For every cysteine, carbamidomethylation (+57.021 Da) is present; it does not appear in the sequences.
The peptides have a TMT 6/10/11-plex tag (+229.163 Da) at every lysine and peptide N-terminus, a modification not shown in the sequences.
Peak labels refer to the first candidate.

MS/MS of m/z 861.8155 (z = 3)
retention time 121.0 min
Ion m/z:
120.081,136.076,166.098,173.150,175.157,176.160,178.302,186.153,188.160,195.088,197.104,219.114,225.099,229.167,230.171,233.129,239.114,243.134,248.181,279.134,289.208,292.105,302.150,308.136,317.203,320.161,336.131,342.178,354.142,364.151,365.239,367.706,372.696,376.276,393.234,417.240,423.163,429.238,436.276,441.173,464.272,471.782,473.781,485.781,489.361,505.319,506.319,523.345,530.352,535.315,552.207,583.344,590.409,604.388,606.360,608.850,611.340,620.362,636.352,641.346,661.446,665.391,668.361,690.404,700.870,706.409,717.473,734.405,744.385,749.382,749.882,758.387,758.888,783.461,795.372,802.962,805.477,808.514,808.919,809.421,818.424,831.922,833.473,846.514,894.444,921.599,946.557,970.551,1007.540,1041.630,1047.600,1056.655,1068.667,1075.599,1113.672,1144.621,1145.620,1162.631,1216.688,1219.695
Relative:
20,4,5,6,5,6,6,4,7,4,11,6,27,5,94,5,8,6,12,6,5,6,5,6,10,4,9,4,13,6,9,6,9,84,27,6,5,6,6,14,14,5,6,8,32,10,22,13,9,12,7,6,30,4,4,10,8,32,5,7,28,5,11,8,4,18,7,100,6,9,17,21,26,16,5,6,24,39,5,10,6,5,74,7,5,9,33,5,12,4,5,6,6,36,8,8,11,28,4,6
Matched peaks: 376.276 -> y1 +K, 489.361 -> y2 +I, 590.409 -> y3 +T, 661.446 -> y4 +A, 808.514 -> y5 +F, 921.599 -> y6 +I, 1068.667 -> y7 +F, 393.234 -> b1 +Y, 506.319 -> b2 +L, 620.362 -> b3 +N, 734.405 -> b4 +N, 833.473 -> b5 +V, 946.557 -> b6 +I, 1075.599 -> b7 +E, 1162.631 -> b8 +S, 700.870 -> b10++ +HT, 758.387 -> b11++ +D, 831.922 -> b12++ +F, 583.344 -> y8-H2O++, 1144.621 -> b8-H2O, 641.346 -> b9-H2O++, 749.382 -> b11-H2O++, 365.239 -> a1, 706.409 -> a4, 805.477 -> a5, 1047.600 -> a7, 197.104 -> internal SH-CO, 219.114 -> internal FA, 225.099 -> internal SH, 239.114 -> internal HT, 243.134 -> internal IE, 302.150 -> internal FAT-H2O, 320.161 -> internal FAT, 336.131 -> internal ESH-H2O, 342.178 -> internal LNN, 354.142 -> internal ESH, 364.151 -> internal TDF, 429.238 -> internal VIES, 441.173 -> internal SHTD, 120.081 -> immonium F, 136.076 -> immonium Y, 230.171 -> intact tag, 758.888 -> b11++ M+1, 1145.620 -> b8-H2O M+1
Rank 1: YLNNVIESHTDFIFATIK (very strong)
PTMs: only the fixed ones; Elemental formula: C115[13C]8H189N25[15N]2O33; Theoretical neutral mass: 2582.4150 Da; Error: +3.7 ppm; Matched intensity: 71%; Protein match: Isoleucine--tRNA ligase, cytoplasmic (Iars1, Q8BU30); Location: 1021-1038; Taxon: Mus musculus; Observed mass: 2582.425 Da

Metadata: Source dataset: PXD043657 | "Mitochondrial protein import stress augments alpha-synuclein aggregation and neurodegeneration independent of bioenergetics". Organism of origin: Mus musculus. Sample conditions: material: spinal cord, Triton X-100 insoluble fraction; extract: 0.5% Triton X-100 insoluble fraction. Peptides were produced with trypsin as the protease. Instrument: Orbitrap Fusion Lumos.